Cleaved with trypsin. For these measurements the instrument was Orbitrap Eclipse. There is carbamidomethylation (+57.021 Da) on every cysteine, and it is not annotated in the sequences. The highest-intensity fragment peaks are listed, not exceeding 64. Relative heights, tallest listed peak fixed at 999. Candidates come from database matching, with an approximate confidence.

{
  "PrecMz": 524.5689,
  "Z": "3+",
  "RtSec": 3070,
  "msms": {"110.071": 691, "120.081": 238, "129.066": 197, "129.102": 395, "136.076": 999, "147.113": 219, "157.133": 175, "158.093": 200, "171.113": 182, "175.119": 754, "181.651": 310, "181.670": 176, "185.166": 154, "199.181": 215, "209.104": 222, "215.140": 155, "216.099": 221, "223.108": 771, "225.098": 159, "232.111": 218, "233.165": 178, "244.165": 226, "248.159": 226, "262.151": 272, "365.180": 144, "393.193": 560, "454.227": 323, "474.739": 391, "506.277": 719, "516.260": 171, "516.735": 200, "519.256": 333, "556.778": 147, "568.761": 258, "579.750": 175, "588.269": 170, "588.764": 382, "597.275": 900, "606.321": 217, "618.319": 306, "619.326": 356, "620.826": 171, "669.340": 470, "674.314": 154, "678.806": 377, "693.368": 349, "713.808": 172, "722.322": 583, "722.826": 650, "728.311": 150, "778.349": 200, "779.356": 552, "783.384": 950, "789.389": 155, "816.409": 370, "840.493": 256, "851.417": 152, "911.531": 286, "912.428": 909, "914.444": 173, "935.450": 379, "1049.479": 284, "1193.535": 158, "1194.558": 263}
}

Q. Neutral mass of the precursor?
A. 1570.685 Da, the result of (m/z minus 1.00728) times 3.

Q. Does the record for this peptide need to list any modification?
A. No, none.

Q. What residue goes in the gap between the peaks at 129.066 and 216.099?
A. Observed 87.033, residue mass 87.032, matched to serine (S).

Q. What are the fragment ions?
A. 110.071 [imm. H], 129.066 [b2], 136.076 [imm. Y], 158.093 [y1-17], 175.119 [y1], 216.099 [b3], 225.098 [internal SH], 262.151 [y2], 393.193 [y3], 506.277 [y4], 516.735 [y8-17^2+], 568.761 [y9^2+], 588.269 [y10-18^2+], 588.764 [y10-17^2+], 597.275 [y10^2+], 669.340 [y5], 678.806 [y11^2+], 713.808 [y12-17^2+], 722.322 [y12^2+], 722.826 [y12^2+ isotope], 783.384 [y6], 912.428 [y7], 1049.479 [y8], 1193.535 [y10]

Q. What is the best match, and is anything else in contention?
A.
- GASYGSHENYLMSR | very strong